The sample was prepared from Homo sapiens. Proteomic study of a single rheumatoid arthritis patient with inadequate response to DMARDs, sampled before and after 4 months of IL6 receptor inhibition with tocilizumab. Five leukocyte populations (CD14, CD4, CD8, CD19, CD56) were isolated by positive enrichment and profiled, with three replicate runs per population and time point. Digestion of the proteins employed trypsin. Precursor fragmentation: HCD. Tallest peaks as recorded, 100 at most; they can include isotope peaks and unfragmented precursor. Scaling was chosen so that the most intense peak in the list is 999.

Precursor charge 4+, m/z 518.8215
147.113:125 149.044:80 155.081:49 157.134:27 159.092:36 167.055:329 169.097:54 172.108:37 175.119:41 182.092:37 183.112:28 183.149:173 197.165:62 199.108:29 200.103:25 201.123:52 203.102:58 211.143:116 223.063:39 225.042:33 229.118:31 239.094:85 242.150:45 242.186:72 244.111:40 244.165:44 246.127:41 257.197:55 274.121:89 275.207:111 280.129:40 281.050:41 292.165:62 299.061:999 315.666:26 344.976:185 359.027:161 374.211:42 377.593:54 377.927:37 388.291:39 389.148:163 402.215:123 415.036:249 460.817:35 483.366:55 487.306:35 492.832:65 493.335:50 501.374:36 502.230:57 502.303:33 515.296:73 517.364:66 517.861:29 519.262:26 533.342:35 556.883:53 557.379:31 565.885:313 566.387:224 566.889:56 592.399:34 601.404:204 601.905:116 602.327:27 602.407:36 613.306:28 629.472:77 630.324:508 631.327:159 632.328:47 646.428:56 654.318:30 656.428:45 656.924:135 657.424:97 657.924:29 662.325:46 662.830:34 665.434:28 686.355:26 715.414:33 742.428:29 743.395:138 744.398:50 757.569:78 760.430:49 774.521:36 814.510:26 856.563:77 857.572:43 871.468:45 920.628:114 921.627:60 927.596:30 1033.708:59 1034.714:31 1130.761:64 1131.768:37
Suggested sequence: KIC[Carbamidomethyl]LDLQAPLYKKIIKK
Estimated probability: 99%
Elemental formula: C97H170N24O23S
Precursor mass error: -1.1 ppm
Matched intensity: 45%
From protein: Platelet factor 4 (PF4, P02776)
Residues: 81-97
Protein's organism: Homo sapiens
Neutral mass: 2071.257 Da
Stretches of unproven order: K1-I2
Ion assignments: y1 at 147.113; y2 at 275.207; y3 at 388.291; y4 at 501.374; y5 at 629.472; y6 at 757.569; y7 at 920.628; y7++ at 460.817; y8 at 1033.708; y9 at 1130.761; y9++ at 565.885; y9+++ at 377.593; y10++ at 601.404; y11++ at 665.434; b2 at 242.186; b3 at 402.215; b4 at 515.296; b5 at 630.324; b5++ at 315.666; b7 at 871.468; y2-H2O at 257.197; y4-H2O at 483.366; y11-NH3++ at 656.924; b5-NH3 at 613.306; a4 at 487.306; internal C[Carbamidomethyl]LD at 389.148; internal IC[Carbamidomethyl]LD at 502.230; internal PLYK at 502.303; internal LYKK at 533.342; y9+++ M+1 at 377.927; y9++ M+1 at 566.387; y9++ M+2 at 566.889; y10++ M+1 at 601.905; y10++ M+2 at 602.407; b5 M+1 at 631.327; b5 M+2 at 632.328; y11-NH3++ M+1 at 657.424; y11-NH3++ M+2 at 657.924; y7 M+1 at 921.627; y8 M+1 at 1034.714; y9 M+1 at 1131.768